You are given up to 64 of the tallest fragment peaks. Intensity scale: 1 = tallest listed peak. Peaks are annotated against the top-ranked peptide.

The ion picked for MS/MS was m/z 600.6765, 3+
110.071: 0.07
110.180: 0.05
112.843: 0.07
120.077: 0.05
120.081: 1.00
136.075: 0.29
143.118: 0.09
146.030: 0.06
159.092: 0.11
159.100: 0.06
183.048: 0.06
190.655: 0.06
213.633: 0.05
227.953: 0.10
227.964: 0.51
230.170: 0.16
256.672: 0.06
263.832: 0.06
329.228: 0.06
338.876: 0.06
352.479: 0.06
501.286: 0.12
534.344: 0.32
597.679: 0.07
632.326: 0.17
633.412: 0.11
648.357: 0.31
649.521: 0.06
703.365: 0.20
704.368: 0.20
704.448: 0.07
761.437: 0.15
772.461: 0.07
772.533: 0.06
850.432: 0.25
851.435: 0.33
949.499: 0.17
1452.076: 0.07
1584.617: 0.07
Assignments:
120.081	Imm-F
230.170	tag ion
534.344	y3
632.326	b4
633.412	y4
703.365	b5
704.448	y5
850.432	b6
949.499	b7
Peptide call: (tmt)-GVMDAFVFAVGTK(tmt), probability 0.98
PTMs: a TMT 6/10/11-plex tag on the N-terminus and a TMT 6/10/11-plex tag on K13; Molecular formula: C78[13C]8H136N16[15N]2O21S; Mass error: +1.1 ppm; Bonds covered: 7 of 12; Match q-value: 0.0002; Order not shown by the fragments: G1-D4, G11-K13

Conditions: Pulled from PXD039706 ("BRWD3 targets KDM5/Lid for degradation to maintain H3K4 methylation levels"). Organism: Drosophila melanogaster. Protease for the digest: trypsin. Acquired on Orbitrap Fusion with HCD.